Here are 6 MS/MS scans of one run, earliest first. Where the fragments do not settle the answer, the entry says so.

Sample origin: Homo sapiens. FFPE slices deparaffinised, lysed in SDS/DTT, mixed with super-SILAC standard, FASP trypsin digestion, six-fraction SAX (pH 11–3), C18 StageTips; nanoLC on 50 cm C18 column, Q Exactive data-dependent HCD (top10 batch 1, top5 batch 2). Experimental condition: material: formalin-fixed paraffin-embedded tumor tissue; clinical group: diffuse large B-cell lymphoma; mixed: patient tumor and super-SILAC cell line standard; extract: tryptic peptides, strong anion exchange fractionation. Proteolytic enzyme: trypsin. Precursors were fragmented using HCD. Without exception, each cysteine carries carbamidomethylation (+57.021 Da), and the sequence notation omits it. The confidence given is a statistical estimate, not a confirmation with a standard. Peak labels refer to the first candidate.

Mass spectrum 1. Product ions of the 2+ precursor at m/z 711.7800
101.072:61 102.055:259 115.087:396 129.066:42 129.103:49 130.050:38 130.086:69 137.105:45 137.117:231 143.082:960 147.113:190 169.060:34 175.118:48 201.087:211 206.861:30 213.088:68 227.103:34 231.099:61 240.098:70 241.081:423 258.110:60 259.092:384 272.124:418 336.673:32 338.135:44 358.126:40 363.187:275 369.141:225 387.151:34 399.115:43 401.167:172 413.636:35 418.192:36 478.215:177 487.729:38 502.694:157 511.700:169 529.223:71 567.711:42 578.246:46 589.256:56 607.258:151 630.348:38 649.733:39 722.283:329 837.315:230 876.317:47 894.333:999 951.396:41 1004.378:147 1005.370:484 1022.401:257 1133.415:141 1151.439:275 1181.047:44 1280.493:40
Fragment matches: 147.113: y1 +K; 363.187: y3 +SE; 478.215: y4 +D; 607.258: y5 +Q(deam); 722.283: y6 +D; 837.315: y7 +D; 894.333: y8 +G; 1022.401: y9 +Q; 511.700: y9^2; 1151.439: y10 +E; 143.082: b2 +AA; 272.124: b3 +E; 401.167: b4 +E; 529.223: b5 +Q; 129.103: y1-H2O; 130.086: y1-NH3; 876.317: y8-H2O; 1004.378: y9-H2O; 1005.370: y9-NH3; 502.694: y9-H2O^2; 1133.415: y10-H2O; 567.711: y10-NH3^2; 115.087: a2; 201.087: internal AE; 231.099: internal EE-CO; 240.098: internal EQ-H2O; 241.081: internal EE-H2O; 258.110: internal EQ; 259.092: internal EE; 369.141: internal EEQ-H2O; 387.151: internal EEQ; 101.072: imm. Q; 102.055: imm. E
Putative IDs: {"AAEEQGDDQ(deam)DSEK": 0.99}
Modifications: deamidation on Q9
Cleavages seen: 10 of 12
Protein match: Heterogeneous nuclear ribonucleoprotein U-like protein 2 (HNRNPUL2, Q1KMD3)

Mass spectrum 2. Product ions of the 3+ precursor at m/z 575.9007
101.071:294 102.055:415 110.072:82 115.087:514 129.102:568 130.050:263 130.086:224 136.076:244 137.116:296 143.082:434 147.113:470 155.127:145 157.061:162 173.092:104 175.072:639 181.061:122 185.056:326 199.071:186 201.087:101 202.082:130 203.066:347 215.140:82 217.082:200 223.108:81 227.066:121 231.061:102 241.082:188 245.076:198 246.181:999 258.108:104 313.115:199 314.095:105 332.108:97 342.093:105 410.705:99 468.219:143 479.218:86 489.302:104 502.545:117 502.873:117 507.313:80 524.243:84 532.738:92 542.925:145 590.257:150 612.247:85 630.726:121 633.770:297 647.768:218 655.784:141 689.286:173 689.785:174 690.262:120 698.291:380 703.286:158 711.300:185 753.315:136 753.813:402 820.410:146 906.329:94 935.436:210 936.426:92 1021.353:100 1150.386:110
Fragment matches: 147.113: y1 +K; 246.181: y2 +V; 489.302: y4 +KD; 820.410: y7 +SED; 410.705: y7^2; 935.436: y8 +D; 468.219: y8^2; 532.738: y9^2 +E; 633.770: y11^2 +DS; 698.291: y12^2 +E; 203.066: b2 +N(deam)S; 129.102: y1-H2O; 130.086: y1-NH3; 689.286: y12-H2O^2; 753.315: y13-H2O^2; 753.813: y13-NH3^2; 185.056: b2-H2O; 313.115: b3-H2O; 314.095: b3-NH3; 175.072: a2; 199.071: internal SE-H2O; 217.082: internal SE; 227.066: internal ED-H2O; 245.076: internal ED; 258.108: internal QE; 332.108: internal EDS; 101.071: imm. Q; 102.055: imm. E; 689.785: y12-H2O^2 iso1
Putative IDs: {"N(deam)SQEDSEDSEDKDVK": 0.85, "NSQ(deam)EDSEDSEDKDVK": 0.15}
Too few site-determining ions to place the modification firmly.
Modifications: deamidation on N1
Cleavages seen: 9 of 14
Protein match: Nuclear ubiquitous casein and cyclin-dependent kinase substrate 1 (NUCKS1, Q9H1E3)

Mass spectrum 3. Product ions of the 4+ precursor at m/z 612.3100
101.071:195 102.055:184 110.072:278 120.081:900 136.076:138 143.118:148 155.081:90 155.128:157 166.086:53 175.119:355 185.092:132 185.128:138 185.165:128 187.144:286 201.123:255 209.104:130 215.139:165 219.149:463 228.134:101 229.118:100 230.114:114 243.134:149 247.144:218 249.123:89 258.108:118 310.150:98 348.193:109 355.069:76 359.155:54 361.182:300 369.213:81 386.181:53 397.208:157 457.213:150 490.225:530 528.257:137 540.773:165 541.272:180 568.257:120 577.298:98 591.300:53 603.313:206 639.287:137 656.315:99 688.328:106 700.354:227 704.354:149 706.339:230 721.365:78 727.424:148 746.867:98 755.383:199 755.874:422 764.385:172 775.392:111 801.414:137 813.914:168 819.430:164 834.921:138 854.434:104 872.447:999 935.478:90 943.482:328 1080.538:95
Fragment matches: 175.119: y1 +R; 361.182: y3 +AD; 490.225: y4 +E; 603.313: y5 +L; 704.354: y6 +T; 775.392: y7 +A; 872.447: y8 +P; 943.482: y9 +A; 1080.538: y10 +H; 540.773: y10^2; 591.300: y11^2 +T; 700.354: y13^2 +AF; 764.385: y14^2 +Q; 813.914: y15^2 +V; 247.144: b2 +VF; 348.193: b3 +T; 577.298: b5 +TQ; 706.339: b6 +E; 819.430: b7 +L; 854.434: y8-H2O; 656.315: y12-NH3^2; 755.383: y14-H2O^2; 755.874: y14-NH3^2; 688.328: b6-H2O; 801.414: b7-H2O; 219.149: a2; 187.144: internal TL-CO; 209.104: internal HA; 215.139: internal TL; 228.134: internal VQ; 230.114: internal TQ; 243.134: internal EL; 249.123: internal FT; 258.108: internal QE; 310.150: internal THA; 359.155: internal TQE; 386.181: internal FTH; 101.071: imm. Q; 102.055: imm. E; 110.072: imm. H; 120.081: imm. F; 541.272: y10^2 iso1
Putative IDs: {"VFTTQELVQAFTHAPATLEADR at M+1": 0.85, "VFTTQELVQ(deam)AFTHAPATLEADR": 0.05}
Modifications: none
Cleavages seen: 17 of 21
Protein match: Activator of 90 kDa heat shock protein ATPase homolog 1 (AHSA1, O95433)

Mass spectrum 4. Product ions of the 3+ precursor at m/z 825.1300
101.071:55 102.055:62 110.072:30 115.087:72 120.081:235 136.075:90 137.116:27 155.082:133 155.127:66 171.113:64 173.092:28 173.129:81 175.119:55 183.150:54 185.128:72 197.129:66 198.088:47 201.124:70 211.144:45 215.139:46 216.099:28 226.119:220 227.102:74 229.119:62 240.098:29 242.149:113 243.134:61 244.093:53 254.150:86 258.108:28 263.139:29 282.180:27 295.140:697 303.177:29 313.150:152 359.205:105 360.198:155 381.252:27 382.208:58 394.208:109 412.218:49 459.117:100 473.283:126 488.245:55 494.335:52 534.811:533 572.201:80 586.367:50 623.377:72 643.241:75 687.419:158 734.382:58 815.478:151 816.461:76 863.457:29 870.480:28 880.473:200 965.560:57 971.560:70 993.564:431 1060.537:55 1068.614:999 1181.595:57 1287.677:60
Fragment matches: 175.119: y1 +R; 303.177: y3 +AG; 360.198: y4 +G; 473.283: y5 +L; 586.367: y6 +L; 687.419: y7 +T; 815.478: y8 +Q; 971.560: y10 +GV; 1068.614: y11 +P; 534.811: y11^2; 171.113: b2 +LG; 381.252: b4 +PL; 494.335: b5 +L; 623.377: b6 +E; 880.473: b8 +QE; 993.564: b9 +I; 863.457: b8-NH3; 965.560: a9; 155.082: internal GP; 183.150: internal PL-CO; 197.129: internal VP; 198.088: internal QS-H2O; 211.144: internal PL; 215.139: internal TL; 216.099: internal QS; 226.119: internal PQ; 240.098: internal EQ-H2O; 242.149: internal LGA; 243.134: internal LE; 254.150: internal VPG; 258.108: internal EQ; 295.140: internal PQS-H2O; 313.150: internal PQS; 382.208: internal PGVQ; 412.218: internal PQSV; 101.071: imm. Q; 102.055: imm. E
Putative IDs: {"LGPLLEQEIPQSVPGVQTLLGAGR at M+1": 0.70, "LGPLLEQEIPQ(deam)SVPGVQTLLGAGR": 0.20}
Protein match: PH-interacting protein (PHIP, Q8WWQ0)

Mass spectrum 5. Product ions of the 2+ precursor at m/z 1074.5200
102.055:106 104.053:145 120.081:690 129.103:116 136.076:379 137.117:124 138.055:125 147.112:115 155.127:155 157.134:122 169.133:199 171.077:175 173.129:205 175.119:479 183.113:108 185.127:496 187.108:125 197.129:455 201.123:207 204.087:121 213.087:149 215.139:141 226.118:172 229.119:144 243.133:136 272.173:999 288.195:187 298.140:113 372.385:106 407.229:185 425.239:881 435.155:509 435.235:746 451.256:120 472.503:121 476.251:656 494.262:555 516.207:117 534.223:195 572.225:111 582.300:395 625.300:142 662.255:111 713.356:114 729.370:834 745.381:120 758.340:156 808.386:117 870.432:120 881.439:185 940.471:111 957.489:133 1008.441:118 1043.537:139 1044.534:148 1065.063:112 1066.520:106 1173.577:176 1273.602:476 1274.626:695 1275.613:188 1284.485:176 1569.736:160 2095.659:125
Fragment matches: 175.119: y1 +R; 272.173: y2 +P; 435.235: y3 +Y; 582.300: y4 +F; 729.370: y5 +F; 1044.534: y8 +TN(deam)V; 1173.577: y9 +E; 1274.626: y10 +T; 425.239: b4-NH3; 758.340: b7-NH3; 957.489: b9-H2O; 173.129: internal VT-CO; 183.113: internal VT-H2O; 201.123: internal VT; 435.155: internal TSMD; 102.055: imm. E; 104.053: imm. M; 120.081: imm. F; 136.076: imm. Y
Putative IDs: {"QLVTSMDVTETN(deam)VFFYPR": 0.80, "Q(deam)LVTSMDVTETNVFFYPR": 0.10}
Too few site-determining ions to place the modification firmly.
Protein match: Protein transport protein Sec24C (SEC24C, P53992)

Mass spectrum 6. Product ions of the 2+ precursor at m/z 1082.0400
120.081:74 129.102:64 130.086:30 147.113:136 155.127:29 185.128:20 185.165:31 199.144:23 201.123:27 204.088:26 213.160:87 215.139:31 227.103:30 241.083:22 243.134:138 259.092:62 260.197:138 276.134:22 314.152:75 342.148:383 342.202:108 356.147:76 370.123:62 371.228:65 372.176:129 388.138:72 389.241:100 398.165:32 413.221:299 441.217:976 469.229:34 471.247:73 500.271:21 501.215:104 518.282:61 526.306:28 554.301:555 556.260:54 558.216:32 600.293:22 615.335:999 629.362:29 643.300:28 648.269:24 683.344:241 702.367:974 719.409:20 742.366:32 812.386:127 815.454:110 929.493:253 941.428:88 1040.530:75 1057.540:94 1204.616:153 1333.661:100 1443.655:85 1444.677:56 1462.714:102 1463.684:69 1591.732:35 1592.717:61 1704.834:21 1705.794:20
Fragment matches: 147.113: y1 +K; 260.197: y2 +L; 389.241: y3 +E; 518.282: y4 +E; 615.335: y5 +P; 702.367: y6 +S; 815.454: y7 +I; 929.493: y8 +N; 1057.540: y9 +Q; 1204.616: y10 +F; 1333.661: y11 +E; 1462.714: y12 +E; 1591.732: y13 +E; 1704.834: y14 +L; 129.102: y1-H2O; 130.086: y1-NH3; 371.228: y3-H2O; 500.271: y4-H2O; 1040.530: y9-NH3; 342.148: b3-NH3; 441.217: b4-NH3; 554.301: b5-NH3; 683.344: b6-NH3; 812.386: b7-NH3; 941.428: b8-NH3; 185.165: internal VL-CO; 199.144: internal VV; 201.123: internal IS; 213.160: internal VL; 215.139: internal LE-CO; 227.103: internal PE; 241.083: internal EE-H2O; 243.134: internal LE; 259.092: internal EE; 276.134: internal FQ; 342.202: internal VLE; 356.147: internal PEE; 370.123: internal EEE-H2O; 372.176: internal LEE; 388.138: internal EEE; 469.229: internal PEEL; 471.247: internal VLEE; 120.081: imm. F
Putative IDs: {"QMVVLEEEFQNISPEELK at M+1": 0.70, "Q(deam)MVVLEEEFQNISPEELK": 0.20}
Either deamidation, or the instrument picked a heavier isotope.
Protein match: Glia maturation factor gamma (GMFG, O60234)